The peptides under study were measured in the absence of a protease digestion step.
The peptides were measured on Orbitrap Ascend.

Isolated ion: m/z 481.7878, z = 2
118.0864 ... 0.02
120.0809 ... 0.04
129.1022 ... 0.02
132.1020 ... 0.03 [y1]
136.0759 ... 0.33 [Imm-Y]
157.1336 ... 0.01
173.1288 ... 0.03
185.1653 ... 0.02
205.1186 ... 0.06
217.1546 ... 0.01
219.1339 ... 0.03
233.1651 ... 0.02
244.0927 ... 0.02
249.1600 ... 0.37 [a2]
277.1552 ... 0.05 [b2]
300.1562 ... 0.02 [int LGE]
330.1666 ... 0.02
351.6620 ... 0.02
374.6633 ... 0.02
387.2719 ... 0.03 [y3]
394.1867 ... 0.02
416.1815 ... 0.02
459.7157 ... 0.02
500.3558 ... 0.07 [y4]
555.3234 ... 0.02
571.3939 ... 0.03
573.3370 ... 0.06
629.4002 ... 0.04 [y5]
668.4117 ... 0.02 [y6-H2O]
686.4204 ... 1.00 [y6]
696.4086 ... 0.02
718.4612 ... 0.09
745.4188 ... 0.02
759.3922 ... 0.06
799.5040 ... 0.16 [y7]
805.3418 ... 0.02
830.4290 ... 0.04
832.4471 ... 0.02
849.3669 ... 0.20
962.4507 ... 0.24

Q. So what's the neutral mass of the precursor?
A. Taking the proton mass 1.00728 off the m/z and then multiplying by 2 gives 961.561 Da.

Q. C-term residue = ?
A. L/I (leucine or isoleucine).

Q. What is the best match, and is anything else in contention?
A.
1. YLGELVRL (99%)

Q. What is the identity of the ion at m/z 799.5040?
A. The ion y7 accounts for m/z 799.5040: the last 7 residues (LGELVRL), charge 1+.

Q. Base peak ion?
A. At m/z 686.4204 the ion is y6, which denotes the last 6 residues (GELVRL), charge 1+.